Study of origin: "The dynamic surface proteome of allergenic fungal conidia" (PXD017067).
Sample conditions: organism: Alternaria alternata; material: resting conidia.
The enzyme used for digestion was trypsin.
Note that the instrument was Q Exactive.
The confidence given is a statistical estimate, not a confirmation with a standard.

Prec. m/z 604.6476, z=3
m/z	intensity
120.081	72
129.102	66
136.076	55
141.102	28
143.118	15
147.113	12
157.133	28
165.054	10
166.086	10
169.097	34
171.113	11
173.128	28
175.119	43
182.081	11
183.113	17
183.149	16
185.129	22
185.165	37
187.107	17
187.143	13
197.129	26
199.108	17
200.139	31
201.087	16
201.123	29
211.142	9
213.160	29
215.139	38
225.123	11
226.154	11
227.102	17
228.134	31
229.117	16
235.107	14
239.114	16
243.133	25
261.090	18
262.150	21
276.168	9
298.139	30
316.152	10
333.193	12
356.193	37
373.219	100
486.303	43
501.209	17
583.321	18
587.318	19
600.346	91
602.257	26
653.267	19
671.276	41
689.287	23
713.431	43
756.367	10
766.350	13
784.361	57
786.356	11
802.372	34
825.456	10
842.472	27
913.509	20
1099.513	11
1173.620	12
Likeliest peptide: DFTHTSLPAELNLPTR - 99%
Modifications: none
Elemental formula: C80H126N22O26
Calculated mass: 1810.9214 Da
Mass error: -0.2 ppm
Share of listed intensity explained: 67%
Bonds covered: 12 of 15
Measured neutral mass: 1810.921 Da
Assignments:
imm F: 120.081
int PA-CO: 141.102
int PA: 169.097
int PT-CO: 171.113
int SL-CO: 173.128
y1: 175.119
int SL-H2O: 183.113
int LP-CO: 183.149
int PT: 199.108
int LN-CO: 200.139
int AE: 201.087
int SL: 201.123
int LP: 211.142
int EL-CO: 215.139
int EL-H2O: 225.123
int LN: 228.134
a2: 235.107
int TH: 239.114
int EL: 243.133
y2: 276.168
int PAE: 298.139
y3-NH3: 356.193
y3: 373.219
y4: 486.303
b4: 501.209
y5-NH3: 583.321
y5: 600.346
b5: 602.257
b6-H2O: 671.276
b6: 689.287
y6: 713.431
b7-H2O: 784.361
b7: 802.372
y7: 842.472
y8: 913.509
b10: 1099.513